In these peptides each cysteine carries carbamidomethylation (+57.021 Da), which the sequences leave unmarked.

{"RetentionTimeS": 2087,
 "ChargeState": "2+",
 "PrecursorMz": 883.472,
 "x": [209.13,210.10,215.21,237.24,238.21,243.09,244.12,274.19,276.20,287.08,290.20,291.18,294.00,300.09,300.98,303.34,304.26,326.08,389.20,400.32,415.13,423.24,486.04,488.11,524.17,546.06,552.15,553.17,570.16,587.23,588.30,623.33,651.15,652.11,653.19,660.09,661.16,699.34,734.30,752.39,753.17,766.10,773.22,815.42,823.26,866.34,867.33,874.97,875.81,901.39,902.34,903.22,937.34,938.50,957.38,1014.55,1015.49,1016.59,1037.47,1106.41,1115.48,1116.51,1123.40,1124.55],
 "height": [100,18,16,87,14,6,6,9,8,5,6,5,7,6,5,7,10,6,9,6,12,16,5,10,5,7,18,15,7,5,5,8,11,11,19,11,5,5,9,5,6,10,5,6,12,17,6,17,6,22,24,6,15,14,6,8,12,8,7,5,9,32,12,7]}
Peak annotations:
a2 209.13
b2 237.24
y8 901.39
b5 552.15
b4 423.24
b6 651.15
y4 488.11
y10 1115.48
b7-H2O 734.30
y9 1014.55
b3-H2O 276.20
a6 623.33
b3 294.00
y5-NH3 570.16
y5 587.23
y6 773.22
a5 524.17
b7 752.39
Sequences that fit:
#1 HVGEEVTIGAWVANKR, 99%
Calculated mass: 1764.9271 Da
Matched intensity: 43%
Cleavages seen: 10 of 15
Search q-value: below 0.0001
Source protein: Asparagine--tRNA ligase (asnS, P39772)
Protein positions: 11-26
Protein's organism: Bacillus subtilis
Order not shown by the fragments: H1-V2, G9-A10, A13-R16

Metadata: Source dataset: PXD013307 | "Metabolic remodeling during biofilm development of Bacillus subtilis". The sample was taken from Bacillus subtilis subsp. subtilis NCIB 3610 = ATCC 6051 = DSM 10. Conditions of this sample: strain: NCIB 3610; material: pellicle biofilm cells; time: 28 h. Digestion: trypsin. Fragmented by HCD. Fragment tolerance: 0.5 m/z.